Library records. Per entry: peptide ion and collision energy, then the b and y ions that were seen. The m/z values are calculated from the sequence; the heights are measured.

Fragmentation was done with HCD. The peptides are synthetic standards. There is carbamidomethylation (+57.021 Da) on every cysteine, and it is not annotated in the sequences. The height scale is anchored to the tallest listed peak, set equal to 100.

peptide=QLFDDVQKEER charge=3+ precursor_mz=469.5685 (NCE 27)
175.119 / 5.00% (y_1+)
242.150 / 2.00% (b_2+)
281.153 / 5.00% (y_4++)
304.162 / 12.00% (y_2+)
345.182 / 3.00% (y_5++)
394.717 / 18.99% (y_6++)
433.204 / 15.00% (y_3+)
452.230 / 29.00% (y_7++)
509.744 / 64.01% (y_8++)
561.299 / 20.00% (y_4+)
583.278 / 100.00% (y_9++)
639.820 / 8.00% (y_10++)
689.358 / 14.00% (y_5+)
788.426 / 2.00% (y_6+)
903.453 / 3.00% (y_7+)
1018.480 / 2.00% (y_8+)

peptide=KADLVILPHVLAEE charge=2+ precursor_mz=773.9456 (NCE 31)
148.060 / 3.00% (y_1+)
200.139 / 7.00% (b_2+)
277.103 / 7.00% (y_2+)
315.166 / 14.00% (b_3+)
348.140 / 4.00% (y_3+)
377.247 / 2.00% (b_7++)
425.773 / 2.00% (b_8++)
428.250 / 12.00% (b_4+)
461.224 / 7.00% (y_4+)
494.303 / 100.00% (b_9++)
527.319 / 21.00% (b_5+)
543.837 / 62.99% (b_10++)
600.379 / 34.01% (b_11++)
635.898 / 23.00% (b_12++)
640.403 / 22.00% (b_6+)
697.352 / 7.00% (y_6+)
700.419 / 18.01% (b_13++)
753.487 / 33.01% (b_7+)
794.404 / 41.99% (y_7+)
850.540 / 10.00% (b_8+)
907.488 / 15.00% (y_8+)
987.599 / 11.00% (b_9+)
1020.572 / 13.00% (y_9+)
1086.667 / 11.00% (b_10+)
1119.641 / 10.00% (y_10+)
1232.725 / 4.00% (y_11+)
1270.788 / 2.00% (b_12+)
1347.752 / 5.00% (y_12+)
1418.789 / 3.00% (y_13+)

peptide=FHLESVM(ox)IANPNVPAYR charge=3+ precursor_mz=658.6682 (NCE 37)
175.119 / 18.99% (y_1+)
253.640 / 8.00% (y_4++)
285.135 / 42.99% (b_2+)
338.182 / 4.00% (y_2+)
357.184 / 3.00% (b_6++)
398.219 / 23.00% (b_3+)
408.722 / 9.00% (y_7++)
409.219 / 11.00% (y_3+)
430.702 / 14.00% (b_7++)
506.272 / 89.99% (y_4+)
527.261 / 17.00% (b_4+)
605.341 / 23.00% (y_5+)
614.293 / 18.01% (b_5+)
713.362 / 42.99% (b_6+)
719.383 / 21.00% (y_6+)
816.436 / 100.00% (y_7+)
860.397 / 45.00% (b_7+)
930.479 / 37.99% (y_8+)
973.481 / 7.00% (b_8+)
1001.516 / 10.00% (y_9+)
1044.518 / 4.00% (b_9+)
1114.600 / 2.00% (y_10+)
1158.561 / 2.00% (b_10+)

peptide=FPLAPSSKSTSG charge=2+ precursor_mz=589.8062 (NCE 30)
163.071 / 4.00% (y_2+)
245.128 / 27.00% (b_2+)
264.119 / 3.00% (y_3+)
358.213 / 21.00% (b_3+)
375.685 / 12.00% (y_8++)
429.250 / 37.99% (b_4+)
479.246 / 5.00% (y_5+)
516.272 / 35.01% (y_11++)
566.278 / 4.00% (y_6+)
653.310 / 4.00% (y_7+)
750.363 / 100.00% (y_8+)
821.400 / 36.01% (y_9+)
934.484 / 22.00% (y_10+)
1016.541 / 3.00% (b_10+)
1031.537 / 4.00% (y_11+)

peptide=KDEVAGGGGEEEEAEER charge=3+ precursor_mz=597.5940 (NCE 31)
175.119 / 31.67% (y_1+)
244.129 / 10.00% (b_2+)
252.624 / 1.67% (y_4++)
304.162 / 38.33% (y_2+)
329.164 / 6.67% (b_7++)
357.674 / 3.33% (b_8++)
373.172 / 5.00% (b_3+)
433.204 / 39.99% (y_3+)
472.240 / 20.00% (b_4+)
504.241 / 100.00% (y_4+)
515.228 / 3.33% (b_11++)
543.277 / 28.34% (b_5+)
579.749 / 3.33% (b_12++)
600.299 / 10.00% (b_6+)
624.752 / 1.67% (y_12++)
633.284 / 93.31% (y_5+)
657.320 / 33.33% (b_7+)
714.342 / 18.33% (b_8+)
744.310 / 15.00% (b_15++)
762.326 / 78.32% (y_6+)
771.363 / 31.67% (b_9+)
891.369 / 41.67% (y_7+)
900.406 / 56.69% (b_10+)
1029.448 / 30.00% (b_11+)
1158.491 / 13.33% (b_12+)

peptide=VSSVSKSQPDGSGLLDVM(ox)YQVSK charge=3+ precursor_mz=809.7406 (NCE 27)
147.113 / 9.38% (y_1+)
187.108 / 31.25% (b_2+)
234.145 / 37.50% (y_2+)
274.140 / 6.25% (b_3+)
333.213 / 15.62% (y_3+)
373.208 / 6.25% (b_4+)
435.723 / 6.25% (y_7++)
460.240 / 6.25% (b_5+)
461.272 / 9.38% (y_4+)
508.256 / 6.25% (b_10++)
549.779 / 12.50% (y_9++)
580.283 / 6.25% (b_12++)
588.335 / 6.25% (b_6+)
606.321 / 6.25% (y_10++)
608.794 / 21.88% (b_13++)
624.335 / 28.12% (y_5+)
634.831 / 3.12% (y_11++)
665.336 / 15.62% (b_14++)
721.878 / 6.25% (b_15++)
771.371 / 37.50% (y_6+)
779.391 / 12.50% (b_16++)
803.426 / 34.38% (b_8+)
812.898 / 31.25% (y_15++)
870.439 / 31.25% (y_7+)
984.491 / 9.38% (y_18++)
985.466 / 100.00% (y_8+)
1015.505 / 9.38% (b_10+)
1028.007 / 21.88% (y_19++)
1072.527 / 6.25% (b_11+)
1097.538 / 6.25% (b_21++)
1098.550 / 81.25% (y_9+)
1121.057 / 34.38% (y_21++)
1159.559 / 12.50% (b_12+)
1164.573 / 18.75% (y_22++)
1211.634 / 9.38% (y_10+)
1216.580 / 21.88% (b_13+)
1329.664 / 18.75% (b_14+)
1412.709 / 6.25% (y_13+)
1557.776 / 3.12% (b_16+)
1624.789 / 6.25% (y_15+)